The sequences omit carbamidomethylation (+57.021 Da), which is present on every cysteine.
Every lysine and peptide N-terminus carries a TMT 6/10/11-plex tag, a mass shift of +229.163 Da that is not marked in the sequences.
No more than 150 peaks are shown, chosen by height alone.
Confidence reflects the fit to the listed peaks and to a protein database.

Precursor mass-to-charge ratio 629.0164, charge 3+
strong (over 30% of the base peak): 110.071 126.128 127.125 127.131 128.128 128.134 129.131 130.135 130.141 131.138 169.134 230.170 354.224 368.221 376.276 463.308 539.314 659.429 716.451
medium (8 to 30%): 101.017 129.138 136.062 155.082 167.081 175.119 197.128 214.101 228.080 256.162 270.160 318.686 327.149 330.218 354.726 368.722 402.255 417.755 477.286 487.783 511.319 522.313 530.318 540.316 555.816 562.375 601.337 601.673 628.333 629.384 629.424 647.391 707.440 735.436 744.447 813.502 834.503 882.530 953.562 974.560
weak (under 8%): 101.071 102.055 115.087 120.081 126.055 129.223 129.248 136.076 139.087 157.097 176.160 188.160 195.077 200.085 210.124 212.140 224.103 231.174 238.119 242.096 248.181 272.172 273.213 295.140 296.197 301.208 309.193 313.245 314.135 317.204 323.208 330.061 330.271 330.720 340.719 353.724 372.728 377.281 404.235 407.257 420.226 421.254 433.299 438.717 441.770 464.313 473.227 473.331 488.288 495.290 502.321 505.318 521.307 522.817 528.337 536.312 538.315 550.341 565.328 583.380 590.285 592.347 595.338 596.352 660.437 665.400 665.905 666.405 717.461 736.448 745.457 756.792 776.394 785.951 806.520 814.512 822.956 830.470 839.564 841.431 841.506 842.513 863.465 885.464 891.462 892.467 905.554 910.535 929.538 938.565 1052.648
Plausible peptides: {"ATHPVVAS(+79.97)PGPVSK": "secure"}
Mass error: -0.1 ppm; Matched intensity: 66%; Observed mass: 1884.027 Da
Ions assigned:
ion	m/z
imm. H	110.071
tag reporter	126.128
tag reporter	127.125
tag reporter	127.131
tag reporter	128.128
tag reporter	128.134
tag reporter	129.131
tag reporter	129.138
tag reporter	130.135
tag reporter	130.141
tag reporter	131.138
internal-PG	155.082
internal-PV-28	169.134
internal-PV	197.128
cleaved tag	230.170
cleaved tag 13C	231.174
b3^2+	270.160
a1	273.213
internal-PVV	296.197
b1	301.208
b4^2+	318.686
y4^2+	330.218
y4^2+ 13C	330.720
b5^2+	368.221
b5^2+ 13C	368.722
y1	376.276
y1 13C	377.281
b2	402.255
y6^2+	407.257
b6^2+	417.755
y7-98^2+	441.770
y2	463.308
y2 13C	464.313
y8-98^2+	477.286
b8-98^2+	487.783
b8-98^2+ 13C	488.288
a3	511.319
b3-18	521.307
b9-98^2+	536.312
b3	539.314
b3 13C	540.316
y3	562.375
p-98^3+	596.352
y4	659.429
y4 13C	660.437
a5	707.440
y5	716.451
b5	735.436
y6	813.502
y6 13C	814.512
b6	834.503
y7-98	882.530
y8-98	953.562
b8-98	974.560

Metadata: Source species: Rattus norvegicus. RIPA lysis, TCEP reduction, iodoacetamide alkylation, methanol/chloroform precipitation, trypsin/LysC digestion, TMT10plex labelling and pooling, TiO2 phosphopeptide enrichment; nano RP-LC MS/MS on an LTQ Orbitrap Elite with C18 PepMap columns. Sample details: strain: INS-1E; material: cell lysate; medium: Krebs-Ringer bicarbonate HEPES buffer; extract: TiO2 phosphopeptide-enriched; multiplexed conditions: high glucose 16.7 mM and low glucose 2.5 mM at 5, 30 and 60 min. The digest was prepared with trypsin. Tandem mass spectra were obtained on LTQ Orbitrap Elite.